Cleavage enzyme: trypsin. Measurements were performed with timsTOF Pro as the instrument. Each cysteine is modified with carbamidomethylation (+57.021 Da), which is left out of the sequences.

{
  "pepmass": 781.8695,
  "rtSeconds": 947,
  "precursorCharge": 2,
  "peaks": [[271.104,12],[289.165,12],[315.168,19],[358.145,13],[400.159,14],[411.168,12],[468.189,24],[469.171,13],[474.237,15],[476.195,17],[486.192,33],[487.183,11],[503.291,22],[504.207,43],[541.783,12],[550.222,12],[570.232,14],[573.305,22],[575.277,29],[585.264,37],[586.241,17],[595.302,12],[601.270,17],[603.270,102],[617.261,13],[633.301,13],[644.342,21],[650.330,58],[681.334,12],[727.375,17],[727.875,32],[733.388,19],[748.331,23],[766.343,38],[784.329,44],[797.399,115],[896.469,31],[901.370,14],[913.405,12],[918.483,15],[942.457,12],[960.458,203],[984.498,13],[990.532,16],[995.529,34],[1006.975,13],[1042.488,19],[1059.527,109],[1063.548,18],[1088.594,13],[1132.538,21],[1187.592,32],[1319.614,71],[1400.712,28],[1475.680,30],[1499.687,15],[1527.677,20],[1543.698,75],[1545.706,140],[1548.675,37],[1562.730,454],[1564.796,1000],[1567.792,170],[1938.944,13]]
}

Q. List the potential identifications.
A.
- SGGSSQVYFM(+15.99)TLNR, probability 0.99

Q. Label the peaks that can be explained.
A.
y2	289.165
y4	503.291
y5	650.330
y6	797.399
y7	960.458
y8	1059.527
y9	1187.592
y11++	681.334
y13	1475.680
b6	504.207
b7	603.270
b8	766.343
b9	913.405
y5-NH3	633.301
y7-CH4SO	896.469
y7-H2O	942.457
y8-CH4SO	995.529
y8-NH3	1042.488
b4-H2O	271.104
b6-H2O	486.192
b6-NH3	487.183
b7-H2O	585.264
b7-NH3	586.241
b8-H2O	748.331
a7	575.277
p	1562.730
int(SQV)	315.168
Probable co-eluting peptide: AM(+15.99)GVVVATGVNTEIGK/2 at m/z 781.42, with b5 474.237, b6 573.305, b7 644.342, y11 1088.594